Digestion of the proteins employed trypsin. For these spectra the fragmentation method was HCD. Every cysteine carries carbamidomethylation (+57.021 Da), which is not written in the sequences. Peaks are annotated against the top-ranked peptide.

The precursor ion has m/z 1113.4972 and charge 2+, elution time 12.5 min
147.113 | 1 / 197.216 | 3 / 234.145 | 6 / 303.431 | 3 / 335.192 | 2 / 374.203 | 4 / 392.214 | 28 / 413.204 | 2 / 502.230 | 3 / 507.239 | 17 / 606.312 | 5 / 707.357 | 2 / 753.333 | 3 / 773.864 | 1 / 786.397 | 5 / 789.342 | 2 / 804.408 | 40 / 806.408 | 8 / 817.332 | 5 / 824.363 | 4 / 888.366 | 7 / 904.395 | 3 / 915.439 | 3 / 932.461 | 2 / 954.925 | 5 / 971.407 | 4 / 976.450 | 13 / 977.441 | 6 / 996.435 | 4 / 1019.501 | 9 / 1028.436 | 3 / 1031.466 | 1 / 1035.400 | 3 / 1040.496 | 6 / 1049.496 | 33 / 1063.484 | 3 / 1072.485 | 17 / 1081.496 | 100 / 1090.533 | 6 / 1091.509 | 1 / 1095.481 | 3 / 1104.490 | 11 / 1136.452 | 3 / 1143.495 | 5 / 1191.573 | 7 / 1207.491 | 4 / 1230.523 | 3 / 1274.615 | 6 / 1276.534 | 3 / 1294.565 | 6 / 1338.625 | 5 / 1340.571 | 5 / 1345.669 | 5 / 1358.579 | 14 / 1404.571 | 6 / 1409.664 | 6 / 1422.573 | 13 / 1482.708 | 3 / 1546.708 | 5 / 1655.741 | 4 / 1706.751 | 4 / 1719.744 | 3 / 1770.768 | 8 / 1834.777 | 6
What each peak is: 147.113 (y1); 234.145 (y2); 335.192 (y3); 374.203 (y4-18); 392.214 (y4); 413.204 (PTVD internal); 502.230 (b5-18); 507.239 (y5); 606.312 (y6); 707.357 (y7); 753.333 (b7-64); 773.864 (y15^2); 786.397 (y8-18); 789.342 (a7); 804.408 (y8); 817.332 (b7); 888.366 (b8); 904.395 (y17^2); 915.439 (y9-17); 932.461 (y9); 954.925 (y18^2); 971.407 (b9-64); 1019.501 (y10); 1028.436 (y19^2); 1035.400 (b9); 1081.496 (p-64^2); 1090.533 (y11); 1104.490 (p-18^2); 1136.452 (b10); 1143.495 (b11-64); 1191.573 (y12); 1207.491 (b11); 1230.523 (b12-64); 1274.615 (y13-64); 1338.625 (y13); 1358.579 (b13-64); 1404.571 (b13-18); 1409.664 (y14); 1422.573 (b13); 1482.708 (y15-64); 1546.708 (y15); 1655.741 (b16-64); 1706.751 (y16); 1719.744 (b16); 1770.768 (b17-64); 1834.777 (b17)
Top candidate: GLM[Oxidation]TTCHAM[Oxidation]TASQPTVDGTSK
Reliability: 99%
Modifications: oxidation on M3 and oxidation on M9; Calculated monoisotopic mass: 2224.9763 Da; Intensity explained: 76%; Order not shown by the fragments: G1-L2